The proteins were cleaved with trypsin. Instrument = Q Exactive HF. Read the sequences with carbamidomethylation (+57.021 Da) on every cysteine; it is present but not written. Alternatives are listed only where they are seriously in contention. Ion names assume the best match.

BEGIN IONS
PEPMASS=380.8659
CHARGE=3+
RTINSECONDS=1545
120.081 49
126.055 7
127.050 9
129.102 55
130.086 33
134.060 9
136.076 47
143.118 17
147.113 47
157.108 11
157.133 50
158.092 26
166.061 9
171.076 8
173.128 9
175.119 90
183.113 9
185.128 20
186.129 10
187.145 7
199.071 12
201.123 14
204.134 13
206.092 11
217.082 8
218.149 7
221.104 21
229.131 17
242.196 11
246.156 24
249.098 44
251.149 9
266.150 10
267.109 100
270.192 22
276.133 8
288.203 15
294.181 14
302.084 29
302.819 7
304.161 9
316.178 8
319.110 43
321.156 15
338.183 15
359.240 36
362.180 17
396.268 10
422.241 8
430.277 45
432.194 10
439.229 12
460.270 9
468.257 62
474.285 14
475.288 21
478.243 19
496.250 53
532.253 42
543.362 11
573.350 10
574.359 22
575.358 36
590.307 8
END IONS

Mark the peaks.
175.119 is y1 +R, 338.183 is y2 +Y, 439.229 is y3 +T, 496.250 is y4 +G, 270.192 is b2 +RL, 532.253 is b4 +M[+15.9949]D, 157.108 is y1-H2O, 158.092 is y1-NH3, 321.156 is y2-NH3, 478.243 is y4-H2O, 468.257 is b4-CH4SO, 242.196 is a2, 136.076 is Imm-Y

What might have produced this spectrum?
1. RLM[+15.9949]DLGTYR - 0.99

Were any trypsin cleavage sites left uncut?
1, namely after R1.

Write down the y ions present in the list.
y1, y2, y3 and y4.

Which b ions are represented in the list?
b2 and b4.